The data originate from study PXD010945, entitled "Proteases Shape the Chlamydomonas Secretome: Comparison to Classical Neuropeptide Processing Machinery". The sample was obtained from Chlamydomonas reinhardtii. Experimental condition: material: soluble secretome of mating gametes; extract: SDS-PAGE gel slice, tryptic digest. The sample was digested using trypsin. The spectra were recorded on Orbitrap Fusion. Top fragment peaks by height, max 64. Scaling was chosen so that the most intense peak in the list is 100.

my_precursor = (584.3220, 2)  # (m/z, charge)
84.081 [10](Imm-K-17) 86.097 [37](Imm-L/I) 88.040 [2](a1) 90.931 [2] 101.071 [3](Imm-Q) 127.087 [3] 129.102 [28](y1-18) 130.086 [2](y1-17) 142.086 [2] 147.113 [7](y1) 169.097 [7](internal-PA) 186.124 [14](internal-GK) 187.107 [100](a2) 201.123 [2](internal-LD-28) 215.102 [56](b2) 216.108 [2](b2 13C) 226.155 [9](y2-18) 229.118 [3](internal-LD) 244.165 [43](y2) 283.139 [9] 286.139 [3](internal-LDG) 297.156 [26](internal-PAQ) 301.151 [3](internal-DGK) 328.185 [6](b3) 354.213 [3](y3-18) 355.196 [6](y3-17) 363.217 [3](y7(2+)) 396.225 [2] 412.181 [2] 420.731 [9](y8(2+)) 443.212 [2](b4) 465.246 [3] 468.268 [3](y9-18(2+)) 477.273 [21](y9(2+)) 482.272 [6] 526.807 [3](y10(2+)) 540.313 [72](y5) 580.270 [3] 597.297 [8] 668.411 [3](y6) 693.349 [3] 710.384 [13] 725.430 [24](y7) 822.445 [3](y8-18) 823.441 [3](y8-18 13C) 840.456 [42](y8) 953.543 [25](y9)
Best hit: DVLDGKPAQPK
Certainty: 0.99
Mods: none | Bond coverage: 8 of 10 | Precursor neutral mass: 1166.629 Da | Order taken from the database: P7-Q9